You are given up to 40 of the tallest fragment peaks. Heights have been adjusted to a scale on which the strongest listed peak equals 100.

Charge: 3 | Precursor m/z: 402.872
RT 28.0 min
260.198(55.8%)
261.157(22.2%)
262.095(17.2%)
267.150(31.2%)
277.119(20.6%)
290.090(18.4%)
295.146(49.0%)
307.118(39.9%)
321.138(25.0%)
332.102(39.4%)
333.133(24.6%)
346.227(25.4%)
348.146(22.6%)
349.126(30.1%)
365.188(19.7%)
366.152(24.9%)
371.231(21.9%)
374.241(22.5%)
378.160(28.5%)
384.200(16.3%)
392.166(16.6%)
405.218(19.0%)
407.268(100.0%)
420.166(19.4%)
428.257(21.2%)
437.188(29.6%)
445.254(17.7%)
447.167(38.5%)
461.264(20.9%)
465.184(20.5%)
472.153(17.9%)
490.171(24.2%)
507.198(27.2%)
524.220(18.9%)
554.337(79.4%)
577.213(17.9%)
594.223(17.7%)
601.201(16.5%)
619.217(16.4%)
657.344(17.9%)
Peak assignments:
ion	m/z
y2 +LK	260.198
y3 +F	407.268
y4 +F	554.337
b3 +NNH	366.152
b4 +A	437.188
b5 +S	524.220
b3-18	348.146
b3-17	349.126
b4-17	420.166
b5-17	507.198
Suggested sequence: NNHASEFFLK - 99%
Calculated monoisotopic mass: 1205.5829 Da | Bond coverage: 6 of 9 | Residues whose order the peaks leave open: N1-H3, L9-K10

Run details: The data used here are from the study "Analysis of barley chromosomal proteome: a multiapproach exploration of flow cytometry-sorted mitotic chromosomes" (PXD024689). The sample material stems from Hordeum vulgare. The sample: strain: Morex. Peptides were produced with trypsin as the protease. The instrument in this experiment was maXis.